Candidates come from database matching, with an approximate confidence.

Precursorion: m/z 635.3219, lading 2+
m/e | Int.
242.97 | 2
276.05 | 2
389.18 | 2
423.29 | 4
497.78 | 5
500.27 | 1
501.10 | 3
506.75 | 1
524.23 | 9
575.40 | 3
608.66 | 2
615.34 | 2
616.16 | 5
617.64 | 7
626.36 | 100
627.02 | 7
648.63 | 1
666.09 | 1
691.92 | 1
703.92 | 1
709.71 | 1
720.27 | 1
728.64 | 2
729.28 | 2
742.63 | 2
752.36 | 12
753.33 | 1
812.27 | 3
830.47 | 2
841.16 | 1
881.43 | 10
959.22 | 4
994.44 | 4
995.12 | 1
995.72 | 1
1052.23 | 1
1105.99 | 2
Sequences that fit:
1) QFLEDLTFEK (99%)
Modifications: none
Calculated monoisotopic mass: 1268.6289 Da
Explained intensity: 75%
Backbone bonds with an ion: 5 of 9
Source protein: Uncharacterized protein (AVEN_51538_1, A0A8X6TCS2)
Location: 577-586
Measured neutral mass: 1268.629 Da
Order taken from the database: Q1-F2, D5-L6, F8-K10
Fragment assignments:
389.18,b3
423.29,y3
497.78,y8(2+)
501.10,b4-17
524.23,y4
615.34,b5-18
616.16,b5-17
626.36,prec-18(2+)
729.28,b6-17
752.36,y6
753.33,y6 M+1
830.47,b7-17
881.43,y7

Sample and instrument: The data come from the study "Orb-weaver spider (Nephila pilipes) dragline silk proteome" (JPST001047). The analysed material came from Nephila pilipes. The sample: material: dragline silk. The protease here was trypsin. Acquired on LTQ Orbitrap. Expect fragment mass errors of up to 0.5 m/z.